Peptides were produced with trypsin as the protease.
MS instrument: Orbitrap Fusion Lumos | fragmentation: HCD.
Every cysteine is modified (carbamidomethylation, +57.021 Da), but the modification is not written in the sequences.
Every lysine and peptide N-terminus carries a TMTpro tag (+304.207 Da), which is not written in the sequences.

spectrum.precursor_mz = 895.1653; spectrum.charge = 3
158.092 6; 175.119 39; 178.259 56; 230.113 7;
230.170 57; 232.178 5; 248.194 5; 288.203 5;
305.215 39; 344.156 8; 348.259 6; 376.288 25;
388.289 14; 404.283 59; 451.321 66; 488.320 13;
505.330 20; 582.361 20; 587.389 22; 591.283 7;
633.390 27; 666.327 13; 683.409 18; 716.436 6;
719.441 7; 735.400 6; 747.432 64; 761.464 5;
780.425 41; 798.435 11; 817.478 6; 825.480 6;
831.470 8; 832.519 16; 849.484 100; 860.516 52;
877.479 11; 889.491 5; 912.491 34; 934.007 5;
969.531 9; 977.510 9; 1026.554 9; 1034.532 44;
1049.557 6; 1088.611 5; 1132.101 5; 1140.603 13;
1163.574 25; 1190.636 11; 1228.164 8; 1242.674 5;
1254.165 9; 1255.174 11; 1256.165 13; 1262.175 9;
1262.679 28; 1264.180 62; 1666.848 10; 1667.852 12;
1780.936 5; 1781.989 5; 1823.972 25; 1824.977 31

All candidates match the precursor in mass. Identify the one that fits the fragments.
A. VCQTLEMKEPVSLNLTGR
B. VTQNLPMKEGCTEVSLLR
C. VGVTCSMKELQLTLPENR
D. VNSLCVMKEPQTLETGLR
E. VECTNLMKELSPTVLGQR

Best fit: B
Per candidate, the matched b and y ions number 6 for A, 21 for B, 4 for C, 5 for D and 4 for E.

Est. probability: 99%
Fragment ions:
m/z 175.119: y1
m/z 288.203: y2
m/z 488.320: y4
m/z 587.389: y5
m/z 716.436: y6
m/z 817.478: y7
m/z 977.510: y8
m/z 1034.532: y9
m/z 1163.574: y10
m/z 798.435: y11++
m/z 1823.972: y13
m/z 912.491: y13++
m/z 1140.603: y17++
m/z 404.283: b1
m/z 505.330: b2
m/z 633.390: b3
m/z 747.432: b4
m/z 860.516: b5
m/z 1088.611: b7
m/z 825.480: b9++
m/z 934.007: b11++
m/z 158.092: y1-NH3
m/z 1132.101: y17-NH3++
m/z 376.288: a1
m/z 719.441: a4
m/z 832.519: a5
m/z 889.491: p-NH3+++
m/z 230.113: internal TQ
m/z 344.156: internal TQN
m/z 305.215: cleaved tag
m/z 1824.977: y13 iso1